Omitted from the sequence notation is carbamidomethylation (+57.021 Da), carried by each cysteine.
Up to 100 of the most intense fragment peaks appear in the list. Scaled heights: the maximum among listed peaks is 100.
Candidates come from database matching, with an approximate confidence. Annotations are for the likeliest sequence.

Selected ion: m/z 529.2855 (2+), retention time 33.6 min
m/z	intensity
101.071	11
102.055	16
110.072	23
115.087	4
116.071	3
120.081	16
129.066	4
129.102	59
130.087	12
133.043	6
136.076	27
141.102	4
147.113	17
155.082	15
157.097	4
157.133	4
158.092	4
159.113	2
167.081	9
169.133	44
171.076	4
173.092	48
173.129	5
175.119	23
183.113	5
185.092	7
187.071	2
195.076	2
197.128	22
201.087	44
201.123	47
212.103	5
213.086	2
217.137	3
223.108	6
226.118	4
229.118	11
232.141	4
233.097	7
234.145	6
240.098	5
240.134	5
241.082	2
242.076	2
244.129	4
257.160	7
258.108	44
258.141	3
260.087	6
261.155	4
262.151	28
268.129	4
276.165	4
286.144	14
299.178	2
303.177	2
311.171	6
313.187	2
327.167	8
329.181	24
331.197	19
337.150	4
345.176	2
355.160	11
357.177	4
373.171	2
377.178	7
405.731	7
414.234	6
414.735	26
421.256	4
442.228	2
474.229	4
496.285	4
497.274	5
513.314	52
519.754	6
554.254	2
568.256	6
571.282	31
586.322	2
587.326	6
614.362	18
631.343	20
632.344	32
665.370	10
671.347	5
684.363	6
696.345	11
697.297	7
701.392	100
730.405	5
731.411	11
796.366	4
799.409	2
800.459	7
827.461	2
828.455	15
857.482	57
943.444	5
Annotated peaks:
  102.055 imm(E)
  158.092 y1-NH3
  173.092 a2
  175.119 y1
  201.087 b2
  226.118 internal-GVS-H2O
  232.141 y2
  240.098 b3-H2O
  244.129 internal-GVS
  257.160 y5++
  258.108 b3
  303.177 y3
  329.181 a4
  345.176 internal-GVST
  357.177 b4
  373.171 internal-EGVS
  496.285 y5-NH3
  513.314 y5
  614.362 y6
  684.363 y7-NH3
  701.392 y7
  800.459 y8
  857.482 y9
Possible identities:
1. AEGVSTPLAGR (0.99)
Modified residues: none
Matched intensity: 39%
Bond coverage: 8 of 10
Source protein: Protein PML (PML, P29590)
Position in protein: 862-872
Measured neutral mass: 1056.556 Da
Residues whose order the peaks leave open: A1-E2, P7-L8

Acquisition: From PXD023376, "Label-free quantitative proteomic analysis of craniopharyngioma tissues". Source organism: Homo sapiens. The proteins underwent trypsin digestion. MS instrument: Q Exactive Plus | fragmentation: HCD.